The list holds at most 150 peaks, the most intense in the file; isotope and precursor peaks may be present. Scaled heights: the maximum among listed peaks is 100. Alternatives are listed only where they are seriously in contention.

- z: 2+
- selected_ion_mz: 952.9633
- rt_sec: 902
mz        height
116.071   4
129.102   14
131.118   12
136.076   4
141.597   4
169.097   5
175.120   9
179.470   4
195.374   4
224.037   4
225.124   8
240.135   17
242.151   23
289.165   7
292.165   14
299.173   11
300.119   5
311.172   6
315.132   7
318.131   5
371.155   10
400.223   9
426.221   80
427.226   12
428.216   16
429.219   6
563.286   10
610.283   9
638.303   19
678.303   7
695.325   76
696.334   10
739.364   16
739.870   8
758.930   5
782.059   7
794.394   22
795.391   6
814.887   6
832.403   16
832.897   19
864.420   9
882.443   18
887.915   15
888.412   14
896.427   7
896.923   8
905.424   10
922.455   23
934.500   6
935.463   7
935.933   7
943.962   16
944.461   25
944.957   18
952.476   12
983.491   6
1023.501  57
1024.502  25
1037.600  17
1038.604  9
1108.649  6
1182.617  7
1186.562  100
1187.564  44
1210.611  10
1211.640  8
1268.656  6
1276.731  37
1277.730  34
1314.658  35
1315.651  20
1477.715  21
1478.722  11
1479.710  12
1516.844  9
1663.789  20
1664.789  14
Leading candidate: IQGEYKYTQVGPDHNR (confidence 0.99)
Modifications: none
Chemical formula: C83H125N25O27
Error: -3.0 ppm
Protein match: ATP-dependent RNA helicase A (DHX9, Q08211)
Location: 194-209
Species: Homo sapiens
Peak assignments: y(10)+ (1186.562); y(3)+ (426.221); y(6)+ (695.325); y(9)+ (1023.501); y(10)+ isotope (1187.564); y(11)+ (1314.658); p-NH3++ (944.461); y(9)+ isotope (1024.502); b(2)+ (242.151); y(8)+ (922.455); y(7)+ (794.394); y(12)+ (1477.715); y(11)+ isotope (1315.651); y(14)+ (1663.789); y(5)+ (638.303); p-NH3++ isotope (944.957); b(7)+ (882.443); y(12)++ (739.364); p-H2O++ (943.962); y(14)++ (832.403); b(4)+ (428.216); y(15)-NH3++ (887.915); y(14)+ isotope (1664.789); y(15)-NH3++ isotope (888.412); int YK (292.165); y(3)+ isotope (427.226); b(13)+ (1479.710); y(12)+ isotope (1478.722); b(3)+ (299.173); y(6)+ isotope (696.334); b(10)+ (1210.611); y(8)-NH3+ (905.424); y(1)+ (175.120); a(4)+ (400.223); b(7)-H2O+ (864.420); y(15)++ isotope (896.923); y(12)++ isotope (739.870); b(2)-NH3+ (225.124); y(15)++ (896.427); y(6)-NH3+ (678.303); a(10)+ (1182.617); y(2)+ (289.165); int QGE (315.132); b(4)+ isotope (429.219); b(8)+ (983.491); y(7)+ isotope (795.391); Imm-Y (136.076)

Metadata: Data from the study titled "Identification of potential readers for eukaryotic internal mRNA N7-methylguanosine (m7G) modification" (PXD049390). Biological source: Homo sapiens. Peptides were produced with trypsin as the protease. Acquired on Orbitrap Fusion Lumos.